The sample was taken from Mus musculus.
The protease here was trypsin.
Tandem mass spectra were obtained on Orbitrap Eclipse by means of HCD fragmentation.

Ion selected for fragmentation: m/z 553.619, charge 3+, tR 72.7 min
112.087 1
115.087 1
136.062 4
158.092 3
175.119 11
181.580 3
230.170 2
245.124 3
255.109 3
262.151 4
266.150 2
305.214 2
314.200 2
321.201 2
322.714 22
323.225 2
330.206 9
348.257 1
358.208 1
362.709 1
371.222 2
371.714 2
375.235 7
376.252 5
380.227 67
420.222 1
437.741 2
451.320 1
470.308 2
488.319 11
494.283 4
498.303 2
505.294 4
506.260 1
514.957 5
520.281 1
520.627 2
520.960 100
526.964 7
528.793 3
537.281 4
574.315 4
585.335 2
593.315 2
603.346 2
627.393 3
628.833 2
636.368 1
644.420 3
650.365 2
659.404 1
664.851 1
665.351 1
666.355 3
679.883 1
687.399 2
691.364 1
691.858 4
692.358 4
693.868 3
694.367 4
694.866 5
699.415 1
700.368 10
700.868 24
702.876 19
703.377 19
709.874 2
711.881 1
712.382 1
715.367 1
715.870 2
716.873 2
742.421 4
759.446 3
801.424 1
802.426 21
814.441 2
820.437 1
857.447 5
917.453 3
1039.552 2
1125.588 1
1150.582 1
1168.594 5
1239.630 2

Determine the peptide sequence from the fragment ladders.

Precursor neutral mass is 1657.835 Da (m/z 553.619, charge state 3+).

Start at 19.018 (water plus a proton) and follow the y series from the C-terminus:
y1 175.119: +156.101 = R
y2 262.151: +87.032 = S
y3 375.235: +113.084 = L/I
y4 488.319: +113.084 = L/I
y5 644.420: +156.101 = R
y6 759.446: +115.026 = D
Delta mass, final y ion to intact peptide (MH+): 899.40 = a gap that this step does not resolve

b ions, from the N-terminus, starting at a proton (1.007):
b1 376.252: +375.245 = A with the terminal +304.21
b2 505.294: +129.042 = E

The complement of y 759.446 lies 395.11 from b 505.294: a gap that this step does not resolve

Putting the steps together: [+304.2071]-AE[gap 395.11]DRLLSR. This is not a full sequence. I and L are not distinguished.

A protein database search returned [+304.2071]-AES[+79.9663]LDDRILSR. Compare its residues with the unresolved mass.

S[+79.9663]LD weighs 395.109, for the gap of 395.11.
Calculated mass 1657.836 Da; observed 1657.835 Da.

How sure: almost certain, 99%
Ion assignments: {"520.96": "p-H3PO4³⁺", "380.23": "y6²⁺", "322.71": "y5²⁺", "802.43": "b5-H3PO4", "488.32": "y4", "175.12": "y1", "375.24": "y3", "857.45": "y7-NH3", "376.25": "b1", "574.32": "b3-H3PO4", "742.42": "y6-NH3", "494.28": "y8²⁺", "537.28": "b7-H3PO4²⁺", "505.29": "b2", "262.15": "y2", "917.45": "b6-H3PO4", "644.42": "y5", "528.79": "y9-H3PO4²⁺", "245.12": "y2-NH3", "627.39": "y5-NH3", "158.09": "y1-NH3", "759.45": "y6", "687.40": "b4-H3PO4", "650.37": "b9-H3PO4²⁺", "498.30": "int(DRIL)", "371.22": "y6-H2O²⁺", "437.74": "y7²⁺", "593.32": "y10-H3PO4²⁺", "371.71": "y6-NH3²⁺", "314.20": "y5-NH3²⁺", "470.31": "y4-H2O", "305.21": "cleaved tag", "348.26": "a1", "112.09": "immonium R-NH3", "358.21": "y3-NH3"}